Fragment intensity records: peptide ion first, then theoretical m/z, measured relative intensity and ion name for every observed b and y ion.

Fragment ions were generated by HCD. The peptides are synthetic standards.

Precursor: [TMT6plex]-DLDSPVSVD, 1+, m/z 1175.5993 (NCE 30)
345.197/270 b1
458.281/150 b2
516.266/70 y5
573.308/1000 b3
660.340/510 b4
757.393/120 b5
856.461/320 b6
943.493/330 b7
1042.562/180 b8

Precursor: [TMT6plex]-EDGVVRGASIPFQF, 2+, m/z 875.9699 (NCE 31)
166.086/40 y1
294.145/280 y2
359.213/150 b1
441.213/50 y3
471.764/10 b7++
474.240/530 b2
507.283/30 b8++
531.261/30 b3
538.266/650 y4
550.799/170 b9++
607.341/410 b10++
630.330/70 b4
651.350/30 y5
655.867/270 b11++
729.398/510 b5
793.430/1000 b13++
885.499/50 b6
1013.558/30 b8
1022.542/40 y9
1100.590/90 b9
1121.610/40 y10
1213.674/450 b10
1220.679/20 y11
1277.700/320 y12
1392.727/70 y13
1457.795/70 b12

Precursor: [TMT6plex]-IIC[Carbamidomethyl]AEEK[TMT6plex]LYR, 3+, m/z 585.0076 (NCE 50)
175.119/930 y1
338.182/170 y2
343.254/1000 b1
404.766/40 y4++
451.266/110 y3
456.338/580 b2
469.287/40 y5++
569.327/10 y7++
616.369/410 b3
649.342/20 y8++
651.878/20 b7++
687.406/210 b4
705.884/10 y9++
808.524/30 y4
816.449/180 b5
937.567/30 y5
945.491/90 b6
1066.609/20 y6
1137.646/30 y7
1297.677/40 y8
1410.761/20 y9